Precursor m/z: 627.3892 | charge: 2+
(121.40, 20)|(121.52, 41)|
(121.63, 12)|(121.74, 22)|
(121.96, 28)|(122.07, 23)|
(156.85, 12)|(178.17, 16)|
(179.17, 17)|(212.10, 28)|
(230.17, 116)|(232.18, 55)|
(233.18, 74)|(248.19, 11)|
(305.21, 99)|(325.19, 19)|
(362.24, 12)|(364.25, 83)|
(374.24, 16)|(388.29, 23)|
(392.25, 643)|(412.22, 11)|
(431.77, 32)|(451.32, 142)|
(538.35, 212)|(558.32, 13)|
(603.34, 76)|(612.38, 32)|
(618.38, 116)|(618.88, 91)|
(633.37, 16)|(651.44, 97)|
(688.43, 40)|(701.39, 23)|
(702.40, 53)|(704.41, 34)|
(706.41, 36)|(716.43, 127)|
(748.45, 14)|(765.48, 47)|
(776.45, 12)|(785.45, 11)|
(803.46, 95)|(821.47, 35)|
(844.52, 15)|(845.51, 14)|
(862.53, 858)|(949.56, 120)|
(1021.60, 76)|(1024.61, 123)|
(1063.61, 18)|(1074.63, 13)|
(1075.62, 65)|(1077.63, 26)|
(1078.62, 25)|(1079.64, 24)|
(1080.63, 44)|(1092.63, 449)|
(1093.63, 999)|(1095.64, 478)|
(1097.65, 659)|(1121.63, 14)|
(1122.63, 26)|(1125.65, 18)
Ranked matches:
1. [+304.2071]-SPGGLSK[+304.2071]: firm
Molecular formula: C43[13C]14H98N10[15N]4O16
Matched intensity: 42%
Source protein: Deubiquitinating protein VCPIP1 (Vcpip1, Q8CDG3)
Location: 31-37
Species: Mus musculus
Neutral mass: 1252.764 Da
Residues whose order the peaks leave open: none
Matched peaks:
451.32	y1+
538.35	y2+
651.44	y3+
765.48	y5+
862.53	y6+
431.77	y6++
392.25	b1+
603.34	b4+
716.43	b5+
803.46	b6+
748.45	y5-NH3+
374.24	y5-H2O++
844.52	y6-H2O+
845.51	y6-NH3+
785.45	b6-H2O+
364.25	a1+
688.43	a5+
618.38	precursor-H2O++
618.88	precursor-NH3++
212.10	int PGG
325.19	int PGGL
412.22	int PGGLS
305.21	intact tag

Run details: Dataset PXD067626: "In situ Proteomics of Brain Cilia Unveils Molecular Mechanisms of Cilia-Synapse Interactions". The sample was obtained from Mus musculus. The sample: extract: streptavidin-enriched biotinylated proteins; fraction: fraction 8. The proteins underwent trypsin digestion. Spectra were acquired by HCD fragmentation.